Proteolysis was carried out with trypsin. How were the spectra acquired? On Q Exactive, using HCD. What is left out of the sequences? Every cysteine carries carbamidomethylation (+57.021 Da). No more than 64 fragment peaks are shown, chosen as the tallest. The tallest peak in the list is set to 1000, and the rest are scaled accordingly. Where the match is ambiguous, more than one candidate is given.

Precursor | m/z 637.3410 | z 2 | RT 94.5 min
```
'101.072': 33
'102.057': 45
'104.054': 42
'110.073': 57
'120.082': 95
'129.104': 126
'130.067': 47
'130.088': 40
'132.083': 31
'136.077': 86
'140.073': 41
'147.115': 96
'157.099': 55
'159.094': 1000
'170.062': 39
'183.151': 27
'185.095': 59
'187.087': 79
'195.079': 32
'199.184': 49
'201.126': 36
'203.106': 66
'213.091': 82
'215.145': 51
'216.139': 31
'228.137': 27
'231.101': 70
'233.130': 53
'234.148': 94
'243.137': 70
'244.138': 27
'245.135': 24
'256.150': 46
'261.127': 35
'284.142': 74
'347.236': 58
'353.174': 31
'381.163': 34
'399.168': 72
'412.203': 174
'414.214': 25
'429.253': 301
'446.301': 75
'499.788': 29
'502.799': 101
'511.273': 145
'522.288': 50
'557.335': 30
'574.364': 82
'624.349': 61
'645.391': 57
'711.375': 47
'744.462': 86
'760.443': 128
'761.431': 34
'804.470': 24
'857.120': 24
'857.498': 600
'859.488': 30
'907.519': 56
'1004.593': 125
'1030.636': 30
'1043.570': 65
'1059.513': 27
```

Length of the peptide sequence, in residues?
10 residues long.

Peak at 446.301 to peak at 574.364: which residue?
The distance between the peaks is 128.063, which fits the residue mass of glutamine (Q), 128.059.

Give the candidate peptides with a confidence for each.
{"ETWPWQVLSK": 0.99}

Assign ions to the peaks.
imm(Q) = 101.072, a1 = 102.057, y1-H2O = 129.104, y1-NH3 = 130.088, y1 = 147.115, imm(W) = 159.094, internal-LS = 201.126, a2 = 203.106, b2-H2O = 213.091, y2-H2O = 216.139, internal-QV = 228.137, b2 = 231.101, y2 = 234.148, internal-WP-CO = 256.150, internal-WP = 284.142, y3 = 347.236, b3-H2O = 399.168, internal-PWQ = 412.203, y7 2+ = 429.253, y4 = 446.301, internal-PWQV = 511.273, y8 2+ = 522.288, y5-NH3 = 557.335, y5 = 574.364, y6 = 760.443, y7 = 857.498, y8 = 1043.570

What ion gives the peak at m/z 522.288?
m/z: 522.288 | Ion: y8 2+ | Description: the last 8 residues (WPWQVLSK), charge 2+

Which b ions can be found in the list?
b2.

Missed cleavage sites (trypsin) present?
Count: 0.